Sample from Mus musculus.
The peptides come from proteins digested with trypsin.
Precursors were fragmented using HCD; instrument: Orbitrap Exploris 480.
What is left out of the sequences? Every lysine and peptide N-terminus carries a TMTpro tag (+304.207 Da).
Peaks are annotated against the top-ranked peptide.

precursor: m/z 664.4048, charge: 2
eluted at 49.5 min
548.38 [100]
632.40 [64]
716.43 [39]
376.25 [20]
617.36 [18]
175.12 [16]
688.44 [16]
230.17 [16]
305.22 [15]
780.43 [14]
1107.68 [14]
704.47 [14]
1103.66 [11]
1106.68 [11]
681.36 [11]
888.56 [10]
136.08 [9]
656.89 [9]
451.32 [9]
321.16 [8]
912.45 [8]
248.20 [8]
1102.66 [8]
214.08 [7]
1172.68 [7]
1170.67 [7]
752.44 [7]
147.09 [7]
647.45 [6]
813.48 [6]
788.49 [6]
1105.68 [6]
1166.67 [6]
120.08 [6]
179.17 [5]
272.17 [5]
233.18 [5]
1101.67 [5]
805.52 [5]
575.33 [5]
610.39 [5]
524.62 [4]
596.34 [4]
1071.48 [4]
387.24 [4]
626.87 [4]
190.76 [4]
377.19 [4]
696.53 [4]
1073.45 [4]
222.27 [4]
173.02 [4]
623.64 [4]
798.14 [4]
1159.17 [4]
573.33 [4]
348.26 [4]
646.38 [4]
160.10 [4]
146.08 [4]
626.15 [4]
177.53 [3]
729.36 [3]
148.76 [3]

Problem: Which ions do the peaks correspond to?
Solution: 305.22 is whole tag | 348.26 is a1 | 376.25 is b1 | 451.32 is y1 | 548.38 is y2 | 596.34 is a3 | 617.36 is b4-CH4SO | 632.40 is p-CH4SO^2+ | 647.45 is y3 | 681.36 is b4 | 704.47 is y4 | 716.43 is b5-CH4SO | 752.44 is a5 | 780.43 is b5 | 788.49 is y5-NH3 | 805.52 is y5 | 813.48 is b6-CH4SO | 888.56 is y6-CH4SO

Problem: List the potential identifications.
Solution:
* AM(+15.99)TGVPK - secure

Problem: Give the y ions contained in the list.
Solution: y1, y2, y3, y4 and y5.

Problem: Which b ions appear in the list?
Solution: b1, b4 and b5.